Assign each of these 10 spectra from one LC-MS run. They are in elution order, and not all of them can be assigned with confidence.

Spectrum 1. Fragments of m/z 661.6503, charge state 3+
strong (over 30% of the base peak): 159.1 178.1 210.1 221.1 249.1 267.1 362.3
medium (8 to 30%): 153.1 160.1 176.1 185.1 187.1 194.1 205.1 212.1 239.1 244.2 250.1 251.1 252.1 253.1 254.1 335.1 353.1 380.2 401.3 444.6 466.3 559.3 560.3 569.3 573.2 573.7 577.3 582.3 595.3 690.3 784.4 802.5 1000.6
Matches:
#1 EHLSQHSSQETDKLASVS (prob. 0.90)
Observed mass: 1981.929 Da
Interpreted peaks: 187.1: y2-H2O, 205.1: y2, 239.1: a2, 249.1: b2-H2O, 267.1: b2, 362.3: b3-H2O, 380.2: b3, 466.3: y9-H2O++, 573.2: y16+++ or b10-H2O++, 577.3: b5-H2O, 582.3: b10++, 595.3: b5, 690.3: b12++

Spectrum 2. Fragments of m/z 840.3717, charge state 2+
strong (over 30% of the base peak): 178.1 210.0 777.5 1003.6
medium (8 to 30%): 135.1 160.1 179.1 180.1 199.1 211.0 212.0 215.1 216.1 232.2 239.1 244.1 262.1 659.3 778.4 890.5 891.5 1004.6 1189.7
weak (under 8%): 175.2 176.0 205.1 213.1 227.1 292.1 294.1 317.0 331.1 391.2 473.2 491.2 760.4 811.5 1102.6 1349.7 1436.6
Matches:
#1 (cam)-GESC(cam)SVLLPC(cam)EESR (prob. 0.75)
#2 GE(cam)SC(cam)SVLLPC(cam)EESR (prob. 0.15)
The peaks do not settle the modification site.
Observed mass: 1678.729 Da
Interpreted peaks, taking the likeliest candidate: 175.2: y1, 216.1: a2, 227.1: b2-NH3, 244.1: b2, 262.1: y2, 331.1: b3, 391.2: y3, 473.2: b4-H2O, 491.2: b4, 659.3: b6-H2O, 760.4: y6-NH3, 777.5: y6, 778.4: y6 iso1, 890.5: y7, 891.5: y7 iso1, 1003.6: y8, 1004.6: y8 iso1, 1102.6: y9, 1189.7: y10, 1349.7: y11, 1436.6: y12

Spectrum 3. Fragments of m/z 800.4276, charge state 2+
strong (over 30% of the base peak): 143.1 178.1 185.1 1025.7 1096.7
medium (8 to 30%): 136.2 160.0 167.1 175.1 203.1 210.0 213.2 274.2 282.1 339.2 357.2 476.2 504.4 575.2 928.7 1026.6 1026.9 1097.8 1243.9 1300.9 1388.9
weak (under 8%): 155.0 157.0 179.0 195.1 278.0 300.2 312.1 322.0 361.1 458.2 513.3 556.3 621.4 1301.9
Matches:
#1 DPSGFAPE(cam)VQKIVR (prob. 0.55)
#2 DPSGFAPEVQK(cam)IVR (prob. 0.15)
The peaks do not settle the modification site.
Observed mass: 1598.841 Da
Interpreted peaks, taking the likeliest candidate: 175.1: y1, 185.1: a2, 195.1: b2-H2O, 213.2: b2, 274.2: y2, 282.1: b3-H2O, 300.2: b3, 339.2: b4-H2O, 357.2: b4, 476.2: a5, 504.4: b5, 513.3: y8++, 575.2: b6, 928.7: y7, 1025.7: y8, 1026.6: y8 iso1, 1096.7: y9, 1097.8: y9 iso1, 1243.9: y10, 1300.9: y11, 1301.9: y11 iso1

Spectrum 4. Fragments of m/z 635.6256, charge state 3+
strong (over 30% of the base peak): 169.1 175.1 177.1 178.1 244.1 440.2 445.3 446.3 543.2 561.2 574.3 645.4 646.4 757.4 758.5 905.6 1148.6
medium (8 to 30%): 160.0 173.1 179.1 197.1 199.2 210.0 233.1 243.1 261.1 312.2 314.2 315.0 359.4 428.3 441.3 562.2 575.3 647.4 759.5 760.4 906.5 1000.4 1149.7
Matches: unidentified
Observed mass: 1903.855 Da

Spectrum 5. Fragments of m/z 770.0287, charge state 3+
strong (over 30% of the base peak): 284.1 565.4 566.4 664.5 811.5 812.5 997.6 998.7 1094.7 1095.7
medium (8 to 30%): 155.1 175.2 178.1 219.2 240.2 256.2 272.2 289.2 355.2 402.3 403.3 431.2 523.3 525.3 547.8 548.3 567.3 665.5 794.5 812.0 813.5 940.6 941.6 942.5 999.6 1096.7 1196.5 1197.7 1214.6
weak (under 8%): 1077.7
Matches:
#1 C(cam)TFDYVQIADGASINSYLGGR selected as M+1 (prob. 0.20)
#2 NSC(cam)YLPNKNSDTTKPMSGHR selected as M+1 (prob. 0.20)
More than one sequence is compatible with the scan.
Observed mass: 2307.064 Da (M+1 peak)
Interpreted peaks, taking the likeliest candidate: 175.2: y1, 272.2: y3-NH3, 289.2: y3, 402.3: y4, 547.8: y11++, 565.4: y5, 566.4: y5 iso1, 1077.7: y11-NH3, 1094.7: y11, 1095.7: y11 iso1, 1196.5: b10-NH3

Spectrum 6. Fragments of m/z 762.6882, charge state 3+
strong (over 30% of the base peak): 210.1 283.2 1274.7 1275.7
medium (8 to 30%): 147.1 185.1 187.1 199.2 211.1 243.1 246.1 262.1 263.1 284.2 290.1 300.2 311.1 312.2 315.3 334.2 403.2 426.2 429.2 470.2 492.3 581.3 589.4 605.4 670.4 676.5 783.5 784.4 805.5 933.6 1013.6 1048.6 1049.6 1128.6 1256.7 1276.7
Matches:
#1 YFDALEC(cam)LPEDKEALTEDK (prob. 0.99)
Observed mass: 2285.043 Da
Interpreted peaks: 147.1: y1, 262.1: y2, 283.2: a2, 311.1: b2, 403.2: y7++, 426.2: b3, 492.3: y4, 589.4: y10++, 605.4: y5, 676.5: y6, 805.5: y7, 933.6: y8, 1048.6: y9, 1274.7: y11, 1275.7: y11 iso1

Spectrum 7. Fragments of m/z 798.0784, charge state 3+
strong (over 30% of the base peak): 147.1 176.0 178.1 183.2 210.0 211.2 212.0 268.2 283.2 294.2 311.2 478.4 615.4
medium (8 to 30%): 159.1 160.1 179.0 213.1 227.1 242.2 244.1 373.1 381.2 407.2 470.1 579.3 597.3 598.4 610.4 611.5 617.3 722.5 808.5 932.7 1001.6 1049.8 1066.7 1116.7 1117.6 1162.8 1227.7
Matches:
#1 YFIKPLGLTN(deam)QDEQEHALFK (prob. 0.60)
#2 YFIKPLGLTNQ(deam)DEQEHALFK (prob. 0.30)
The peaks do not settle the modification site.
Observed mass: 2391.213 Da
Interpreted peaks, taking the likeliest candidate: 147.1: y1, 283.2: a2, 294.2: y2, 311.2: b2, 407.2: y3, 478.4: y4, 598.4: y5-NH3, 615.4: y5, 932.7: b8, 1001.6: y8, 1116.7: y9

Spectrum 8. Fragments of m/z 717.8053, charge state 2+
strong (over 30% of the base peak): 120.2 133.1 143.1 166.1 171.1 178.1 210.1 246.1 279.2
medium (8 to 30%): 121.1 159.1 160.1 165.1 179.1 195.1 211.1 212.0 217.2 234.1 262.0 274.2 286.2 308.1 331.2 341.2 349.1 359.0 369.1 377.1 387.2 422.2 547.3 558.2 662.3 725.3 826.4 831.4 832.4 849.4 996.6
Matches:
#1 AVTDC(cam)TSNFC(cam)LF (prob. 0.99)
Observed mass: 1433.596 Da
Interpreted peaks: 120.2: imm. F, 143.1: a2, 166.1: y1, 171.1: b2, 279.2: y2, 369.1: b4-H2O, 387.2: b4, 422.2: y3-NH3, 547.3: b5, 831.4: b8-H2O, 849.4: b8

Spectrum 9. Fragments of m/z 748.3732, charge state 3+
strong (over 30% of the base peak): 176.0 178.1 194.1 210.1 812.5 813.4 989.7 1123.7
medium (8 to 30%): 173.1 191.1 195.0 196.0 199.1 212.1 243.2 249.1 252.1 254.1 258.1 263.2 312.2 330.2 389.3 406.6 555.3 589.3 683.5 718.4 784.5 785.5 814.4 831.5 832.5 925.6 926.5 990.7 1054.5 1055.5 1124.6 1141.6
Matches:
#1 (cam)-RPEDQELESLSAIEAELEK (prob. 0.60)
#2 RPE(cam)DQELESLSAIEAELEK (prob. 0.05)
#3 RPED(cam)QELESLSAIEAELEK (prob. 0.05)
The peaks do not settle the modification site.
Observed mass: 2242.098 Da
Interpreted peaks, taking the likeliest candidate: 258.1: y2-H2O, 389.3: y3, 555.3: b4, 589.3: y5, 683.5: b5, 718.4: y6, 812.5: b6, 813.4: b6 iso1, 831.5: y7, 925.6: b7, 989.7: y9, 990.7: y9 iso1, 1054.5: b8, 1055.5: b8 iso1, 1141.6: b9

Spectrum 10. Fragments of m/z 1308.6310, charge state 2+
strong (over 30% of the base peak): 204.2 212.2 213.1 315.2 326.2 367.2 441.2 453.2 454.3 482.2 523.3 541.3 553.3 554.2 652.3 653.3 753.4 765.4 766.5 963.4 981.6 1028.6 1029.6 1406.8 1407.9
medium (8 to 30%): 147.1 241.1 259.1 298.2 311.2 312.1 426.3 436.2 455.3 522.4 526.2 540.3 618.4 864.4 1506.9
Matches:
#1 QAEEPN(deam)LQSLVSQYFQTVADYGK (prob. 0.50)
#2 QAEEPNLQSLVSQYFQ(deam)TVADYGK (prob. 0.15)
#3 Q(deam)AEEPNLQSLVSQYFQTVADYGK (prob. 0.10)
The peaks do not settle the modification site.
Observed mass: 2615.247 Da
Interpreted peaks, taking the likeliest candidate: 147.1: y1, 204.2: y2, 311.2: b3-H2O, 312.1: b3-NH3, 367.2: y3, 441.2: b4-NH3, 482.2: y4, 553.3: y5, 652.3: y6 or b6-H2O, 753.4: y7, 765.4: b7-H2O, 864.4: y8-NH3, 1028.6: y9, 1406.8: y12, 1407.9: y12 iso1

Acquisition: The protease used was trypsin. Fragmentation = HCD. Low-resolution MS/MS; allow 0.5 m/z on fragment masses.